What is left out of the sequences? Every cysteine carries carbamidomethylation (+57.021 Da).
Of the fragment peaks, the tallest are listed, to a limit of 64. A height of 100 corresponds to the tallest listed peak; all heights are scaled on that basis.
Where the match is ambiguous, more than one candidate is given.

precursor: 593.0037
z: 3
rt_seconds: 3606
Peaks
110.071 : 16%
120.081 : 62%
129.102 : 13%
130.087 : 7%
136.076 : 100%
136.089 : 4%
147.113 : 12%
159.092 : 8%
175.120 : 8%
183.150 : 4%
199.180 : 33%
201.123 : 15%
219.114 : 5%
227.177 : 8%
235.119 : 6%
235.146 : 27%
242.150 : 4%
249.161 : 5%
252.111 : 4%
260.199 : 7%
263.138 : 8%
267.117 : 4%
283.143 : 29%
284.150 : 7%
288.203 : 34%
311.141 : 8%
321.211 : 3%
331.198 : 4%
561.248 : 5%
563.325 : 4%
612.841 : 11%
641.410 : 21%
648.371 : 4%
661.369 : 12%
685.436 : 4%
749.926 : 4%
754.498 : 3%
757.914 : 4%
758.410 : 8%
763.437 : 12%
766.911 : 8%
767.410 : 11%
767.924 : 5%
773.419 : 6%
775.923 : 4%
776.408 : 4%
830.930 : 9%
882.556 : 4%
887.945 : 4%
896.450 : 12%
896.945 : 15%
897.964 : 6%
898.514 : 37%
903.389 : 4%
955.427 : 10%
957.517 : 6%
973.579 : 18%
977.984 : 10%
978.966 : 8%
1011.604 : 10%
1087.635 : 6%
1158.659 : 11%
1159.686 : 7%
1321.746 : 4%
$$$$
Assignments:
110.071	imm(H)
129.102	y1-H2O
130.087	y1-NH3
147.113	y1
199.180	a2
227.177	b2
260.199	y2
563.325	y5
612.841	y11²⁺
661.369	y12²⁺
763.437	y7
766.911	y14-H2O²⁺
767.410	y14-NH3²⁺
775.923	y14²⁺
973.579	y9
1087.635	y10
1321.746	y12
Best match: LLQTPHNPISLAMTLK
ID confidence: 0.99
Molecular formula: C80H137N21O22S; Precursor error: -4.2 ppm; Intensity explained: 25%; Cleavages seen: 9 of 15; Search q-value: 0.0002; Protein's organism: Mus musculus; Order not shown by the fragments: Q3-T4, P8-I9, S10-L11, A12-T14

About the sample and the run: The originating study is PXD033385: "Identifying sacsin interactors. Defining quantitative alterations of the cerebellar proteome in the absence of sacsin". Species listed for the study: Homo sapiens and Mus musculus. The protease here was trypsin. Fragmentation was carried out by HCD.